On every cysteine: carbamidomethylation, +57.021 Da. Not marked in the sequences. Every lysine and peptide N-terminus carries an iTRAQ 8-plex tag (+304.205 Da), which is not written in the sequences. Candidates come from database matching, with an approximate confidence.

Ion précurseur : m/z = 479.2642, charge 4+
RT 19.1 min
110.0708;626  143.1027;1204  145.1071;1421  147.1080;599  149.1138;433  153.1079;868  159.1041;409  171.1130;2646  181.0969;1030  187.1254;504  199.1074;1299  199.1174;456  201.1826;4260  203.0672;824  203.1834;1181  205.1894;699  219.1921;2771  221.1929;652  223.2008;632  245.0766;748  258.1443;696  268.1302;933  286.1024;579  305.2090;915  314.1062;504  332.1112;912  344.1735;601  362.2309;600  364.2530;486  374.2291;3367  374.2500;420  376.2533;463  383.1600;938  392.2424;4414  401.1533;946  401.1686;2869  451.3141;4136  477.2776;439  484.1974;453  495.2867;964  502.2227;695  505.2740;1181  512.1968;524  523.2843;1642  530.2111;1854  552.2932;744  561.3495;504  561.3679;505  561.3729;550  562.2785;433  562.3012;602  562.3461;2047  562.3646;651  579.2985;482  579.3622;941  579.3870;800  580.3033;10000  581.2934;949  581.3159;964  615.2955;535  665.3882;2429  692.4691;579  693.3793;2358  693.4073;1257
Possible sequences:
1) SMGLPTSDELQK (0.99)
Matched intensity: 48%
Bond coverage: 7 of 11
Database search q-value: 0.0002
Peaks accounted for: 305.21 cleaved tag, 332.11 internal-SDE, 364.25 a1, 392.24 b1, 401.17 internal-PTSD, 451.31 y1, 495.29 a2, 505.27 b2-H2O, 523.28 b2, 530.21 internal-PTSDE, 561.37 y2-H2O, 562.30 b3-H2O, 562.35 y2-NH3, 579.39 y2, 580.30 b3, 581.32 b3 M+1, 665.39 a4, 692.47 y3, 693.38 b4

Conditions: The sample analysed here came from Arachis hypogaea. Sample conditions: run type: fraction series; material: shell; extract: high-pH reversed-phase peptide fraction; itraq channels: mixed treatment conditions. Protease used: trypsin. Tandem mass spectra were obtained on TripleTOF 5600.